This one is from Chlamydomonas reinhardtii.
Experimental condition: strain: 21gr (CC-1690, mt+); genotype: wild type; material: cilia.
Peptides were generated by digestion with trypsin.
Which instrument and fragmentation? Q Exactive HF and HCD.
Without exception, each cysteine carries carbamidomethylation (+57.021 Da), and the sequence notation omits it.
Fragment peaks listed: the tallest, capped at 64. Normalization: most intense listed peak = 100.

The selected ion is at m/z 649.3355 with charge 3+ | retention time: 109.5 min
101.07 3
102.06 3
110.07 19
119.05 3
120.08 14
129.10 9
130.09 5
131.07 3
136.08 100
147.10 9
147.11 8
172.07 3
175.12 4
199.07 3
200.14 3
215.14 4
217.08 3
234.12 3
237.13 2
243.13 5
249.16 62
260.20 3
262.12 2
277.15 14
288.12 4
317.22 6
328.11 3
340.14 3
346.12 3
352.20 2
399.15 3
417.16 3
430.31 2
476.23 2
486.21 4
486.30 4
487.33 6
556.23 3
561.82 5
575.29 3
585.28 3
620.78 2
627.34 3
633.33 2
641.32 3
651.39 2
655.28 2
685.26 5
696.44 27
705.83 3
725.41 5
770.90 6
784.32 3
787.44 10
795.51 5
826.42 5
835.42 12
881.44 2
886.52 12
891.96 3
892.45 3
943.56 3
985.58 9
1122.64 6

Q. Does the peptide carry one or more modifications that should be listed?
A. Modifications to report: none.

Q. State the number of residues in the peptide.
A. The peptide has 17 residues.

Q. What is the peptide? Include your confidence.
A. YLESEAMHVVHYGLGLK (confident)

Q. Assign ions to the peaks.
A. imm Y at 136.08; a2 at 249.16; imm H at 110.07; b2 at 277.15; y8 at 886.52; y15^2 at 835.42; y7 at 787.44; y9 at 985.58; y1-18 at 129.10; y1 at 147.11; y14^2 at 770.90; y10 at 1122.64; y3 at 317.22; y5 at 487.33; y15-18^2 at 826.42; y10^2 at 561.82; internal LE at 243.13; y1-17 at 130.09; internal LE-28 at 215.14; internal SEA at 288.12; y2 at 260.20; internal ESEA at 417.16; y16^2 at 891.96; imm E at 102.06; internal AMH at 340.14; internal ES-18 at 199.07; internal ESE at 346.12; internal ESE-18 at 328.11; internal ES at 217.08; y11^2 at 627.34; internal HV at 237.13; y4 at 430.31

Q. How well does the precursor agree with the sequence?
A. Using the theoretical m/z of 649.3329, one obtains an error of +4.1 ppm.

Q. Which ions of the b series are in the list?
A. b2.

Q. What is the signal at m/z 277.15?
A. Assignment for m/z 277.15: b2, i.e. the first 2 residues (YL), charge 1+.